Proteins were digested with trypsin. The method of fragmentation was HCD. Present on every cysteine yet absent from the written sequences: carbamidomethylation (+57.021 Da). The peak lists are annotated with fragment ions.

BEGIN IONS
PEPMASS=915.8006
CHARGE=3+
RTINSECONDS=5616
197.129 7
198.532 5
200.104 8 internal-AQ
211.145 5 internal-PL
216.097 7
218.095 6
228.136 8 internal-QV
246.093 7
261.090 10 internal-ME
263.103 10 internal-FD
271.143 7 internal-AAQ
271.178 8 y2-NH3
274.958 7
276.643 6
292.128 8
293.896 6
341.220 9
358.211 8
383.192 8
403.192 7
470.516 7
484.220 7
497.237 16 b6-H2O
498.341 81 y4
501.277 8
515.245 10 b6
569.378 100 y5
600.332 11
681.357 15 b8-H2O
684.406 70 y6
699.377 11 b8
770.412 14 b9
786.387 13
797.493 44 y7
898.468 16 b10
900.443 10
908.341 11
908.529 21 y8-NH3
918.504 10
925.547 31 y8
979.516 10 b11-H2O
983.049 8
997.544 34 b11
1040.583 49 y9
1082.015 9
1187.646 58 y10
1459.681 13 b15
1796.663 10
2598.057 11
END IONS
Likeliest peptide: AGIGSEIAAQVMESDVFDQLDAPLLR - almost certain, 99%
Elemental formula: C119H193N31O41S | Calculated mass: 2744.3691 Da | Precursor error: +4.0 ppm | Explained intensity: 76% | Specificity: one end was not made by the enzyme | Order not shown by the fragments: A1-E6, I7-A8, M12-D15, P23-R26